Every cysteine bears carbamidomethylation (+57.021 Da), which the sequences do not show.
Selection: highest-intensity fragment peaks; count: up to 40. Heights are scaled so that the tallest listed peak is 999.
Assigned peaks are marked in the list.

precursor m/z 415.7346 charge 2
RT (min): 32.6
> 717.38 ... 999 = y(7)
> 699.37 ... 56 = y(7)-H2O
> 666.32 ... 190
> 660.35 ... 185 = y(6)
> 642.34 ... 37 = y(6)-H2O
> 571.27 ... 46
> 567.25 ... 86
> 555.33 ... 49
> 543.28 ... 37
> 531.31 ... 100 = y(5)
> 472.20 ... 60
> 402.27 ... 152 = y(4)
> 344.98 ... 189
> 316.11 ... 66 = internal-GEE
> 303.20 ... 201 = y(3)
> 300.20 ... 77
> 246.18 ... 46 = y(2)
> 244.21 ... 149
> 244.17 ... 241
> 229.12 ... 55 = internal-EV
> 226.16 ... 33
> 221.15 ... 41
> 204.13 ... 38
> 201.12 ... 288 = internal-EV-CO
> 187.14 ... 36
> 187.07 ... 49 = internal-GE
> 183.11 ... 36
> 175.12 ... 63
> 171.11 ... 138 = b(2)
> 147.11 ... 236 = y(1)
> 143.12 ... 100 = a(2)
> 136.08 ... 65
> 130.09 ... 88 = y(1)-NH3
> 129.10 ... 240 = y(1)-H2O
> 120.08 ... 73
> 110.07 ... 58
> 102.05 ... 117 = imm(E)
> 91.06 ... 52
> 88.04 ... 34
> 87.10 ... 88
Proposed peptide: LGEEVGVK
Conf.: almost certain, 99%
Monoisotopic mass: 829.4545 Da
Cleavages seen: 7 of 7
From protein: aspartyl aminopeptidase (EHI_021340, C4M049)
Species: Entamoeba histolytica
Observed mass: 829.455 Da

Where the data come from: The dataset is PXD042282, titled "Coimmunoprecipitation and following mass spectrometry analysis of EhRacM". This sample is of Entamoeba histolytica HM-1:IMSS origin. Sample details: strain: HM-1:IMSS; material: trophozoites; genotype: empty vector (pEhEx-HA mock); treatment: DSP crosslinking; medium: BIS medium; extract: anti-HA co-immunoprecipitation eluate. Digest: trypsin. Run on Orbitrap Fusion Lumos.